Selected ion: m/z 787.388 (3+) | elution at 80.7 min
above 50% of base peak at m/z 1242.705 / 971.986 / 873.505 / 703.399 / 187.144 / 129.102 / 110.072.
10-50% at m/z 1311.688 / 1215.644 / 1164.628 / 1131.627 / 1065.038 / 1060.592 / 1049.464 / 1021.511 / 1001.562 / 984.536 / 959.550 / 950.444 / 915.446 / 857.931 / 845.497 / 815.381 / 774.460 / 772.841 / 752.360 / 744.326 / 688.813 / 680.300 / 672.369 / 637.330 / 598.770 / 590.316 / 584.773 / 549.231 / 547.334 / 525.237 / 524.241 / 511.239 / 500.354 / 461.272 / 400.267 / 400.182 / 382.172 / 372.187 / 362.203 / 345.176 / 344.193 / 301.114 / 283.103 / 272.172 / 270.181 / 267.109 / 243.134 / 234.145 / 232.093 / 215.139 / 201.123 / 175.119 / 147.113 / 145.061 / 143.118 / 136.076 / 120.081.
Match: SGSSVLDHEHFYQGILEVQSK
Chance of being right: 0.99
Calculated mass: 2359.1444 Da | Bond coverage: 17 of 20 | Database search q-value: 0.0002 | Protein match: 26S proteasome regulatory subunit 6A (A0A0F7SF99) | Protein's organism: Phaffia rhodozyma | Order taken from the database: S1-G2, H8-H10
Peak labels: {"147.113": "y1", "234.145": "y2", "362.203": "y3", "461.272": "y4", "590.316": "y5", "703.399": "y6", "873.505": "y8", "1001.562": "y9", "1164.628": "y10", "1311.688": "y11", "857.931": "y14^2", "915.446": "y15^2", "971.986": "y16^2", "1021.511": "y17^2", "1065.038": "y18^2", "145.061": "b2", "232.093": "b3", "1049.464": "b10", "525.237": "b10^2", "598.770": "b11^2", "680.300": "b12^2", "744.326": "b13^2", "772.841": "b14^2", "950.444": "b17^2", "129.102": "y1-H2O", "344.193": "y3-H2O", "345.176": "y3-NH3", "984.536": "y9-NH3", "301.114": "b4-H2O", "400.182": "b5-H2O", "215.139": "int(LE-CO)", "243.134": "int(LE)", "267.109": "int(HE)", "110.072": "immonium H", "120.081": "immonium F", "136.076": "immonium Y"}

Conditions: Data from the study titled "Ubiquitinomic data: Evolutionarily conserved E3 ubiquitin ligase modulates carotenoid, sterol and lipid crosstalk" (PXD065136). Taxonomy: Phaffia rhodozyma. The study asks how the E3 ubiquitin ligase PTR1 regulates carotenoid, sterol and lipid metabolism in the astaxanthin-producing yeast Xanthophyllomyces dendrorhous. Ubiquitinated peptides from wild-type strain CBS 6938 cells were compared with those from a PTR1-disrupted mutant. Protein digestion was performed with trypsin. Acquisition: HCD on Q Exactive HF-X.